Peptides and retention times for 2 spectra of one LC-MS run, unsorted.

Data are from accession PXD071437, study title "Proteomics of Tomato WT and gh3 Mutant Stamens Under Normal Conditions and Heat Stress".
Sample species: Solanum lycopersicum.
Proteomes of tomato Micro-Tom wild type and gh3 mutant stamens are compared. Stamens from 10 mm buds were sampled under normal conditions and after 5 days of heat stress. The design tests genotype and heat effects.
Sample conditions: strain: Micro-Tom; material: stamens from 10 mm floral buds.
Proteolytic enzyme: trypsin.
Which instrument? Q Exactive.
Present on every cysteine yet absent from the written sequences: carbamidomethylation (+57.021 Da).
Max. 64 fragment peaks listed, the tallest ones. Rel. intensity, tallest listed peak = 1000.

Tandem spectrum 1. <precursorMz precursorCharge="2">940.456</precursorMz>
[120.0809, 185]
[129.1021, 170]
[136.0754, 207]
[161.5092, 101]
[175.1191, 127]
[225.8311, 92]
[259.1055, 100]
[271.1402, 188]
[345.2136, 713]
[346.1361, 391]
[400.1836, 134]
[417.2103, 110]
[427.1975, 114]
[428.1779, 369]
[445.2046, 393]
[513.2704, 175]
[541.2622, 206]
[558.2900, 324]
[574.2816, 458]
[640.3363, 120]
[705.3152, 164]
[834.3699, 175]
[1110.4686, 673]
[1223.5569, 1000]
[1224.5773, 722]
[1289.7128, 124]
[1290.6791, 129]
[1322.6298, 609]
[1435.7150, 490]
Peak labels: [(1223.5569, "y11"), (345.2136, "y3"), (1110.4686, "y10"), (1322.6298, "y12"), (1435.7150, "y13"), (574.2816, "y6"), (445.2046, "b5"), (346.1361, "b4"), (428.1779, "b5-NH3"), (558.2900, "b6"), (541.2622, "b6-NH3"), (271.1402, "internal GNV"), (120.0809, "imm(F)"), (834.3699, "y8"), (129.1021, "y1-H2O"), (705.3152, "y7"), (640.3363, "b7-NH3"), (427.1975, "b5-H2O"), (417.2103, "a5"), (259.1055, "internal SGN")]
Best hit: SSGNVLVLFEEMGGDPTK, 0.99
RT (min): 97.5

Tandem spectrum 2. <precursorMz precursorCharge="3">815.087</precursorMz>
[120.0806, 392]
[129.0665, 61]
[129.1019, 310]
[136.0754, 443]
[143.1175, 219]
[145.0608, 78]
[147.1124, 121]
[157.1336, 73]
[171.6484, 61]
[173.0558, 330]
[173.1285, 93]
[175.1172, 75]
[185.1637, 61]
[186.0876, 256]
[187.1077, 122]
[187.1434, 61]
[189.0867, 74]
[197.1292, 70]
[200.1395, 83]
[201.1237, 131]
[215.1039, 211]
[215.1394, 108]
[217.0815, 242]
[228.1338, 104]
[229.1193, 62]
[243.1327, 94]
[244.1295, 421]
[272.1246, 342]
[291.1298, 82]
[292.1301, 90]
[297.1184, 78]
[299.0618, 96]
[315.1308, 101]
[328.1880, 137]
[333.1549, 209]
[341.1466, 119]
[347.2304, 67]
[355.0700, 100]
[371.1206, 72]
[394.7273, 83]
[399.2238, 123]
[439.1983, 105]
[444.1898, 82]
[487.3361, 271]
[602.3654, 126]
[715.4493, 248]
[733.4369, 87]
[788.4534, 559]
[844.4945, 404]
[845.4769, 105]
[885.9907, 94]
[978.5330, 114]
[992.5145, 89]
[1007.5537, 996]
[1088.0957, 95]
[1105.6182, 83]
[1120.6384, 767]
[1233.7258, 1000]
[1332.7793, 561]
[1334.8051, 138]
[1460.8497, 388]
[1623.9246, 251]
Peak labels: [(1233.7258, "y10"), (1007.5537, "y8"), (1120.6384, "y9"), (1332.7793, "y11"), (136.0754, "imm(Y)"), (244.1295, "a3"), (844.4945, "y7"), (120.0806, "imm(F)"), (1460.8497, "y12"), (272.1246, "b3"), (173.0558, "b2"), (129.1019, "y1-H2O"), (487.3361, "y4"), (186.0876, "internal GQ"), (1623.9246, "y13"), (715.4493, "y6"), (217.0815, "internal SE"), (333.1549, "internal GQF"), (201.1237, "internal LD-CO"), (602.3654, "y5"), (187.1077, "internal VS"), (147.1124, "y1"), (341.1466, "b4-H2O"), (978.5330, "y16²⁺"), (215.1394, "internal EL-CO"), (439.1983, "internal QFY"), (228.1338, "internal QV"), (315.1308, "internal EGQ"), (885.9907, "y14²⁺"), (243.1327, "internal EL"), (292.1301, "internal YQ"), (200.1395, "y3-NH3²⁺"), (145.0608, "a2"), (297.1184, "internal EGQ-H2O"), (189.0867, "internal SE-CO"), (229.1193, "internal LD")]
Best hit: DGVSEGQFYQVLLYELDAIRK, 0.99
Likely also present: DVLALASLEVDLSSIEPGSTVTVK [z=3] - b2 215.1039, b3 328.1880, y3 347.2304, b4 399.2238, y8 788.4534
RT (min): 113.2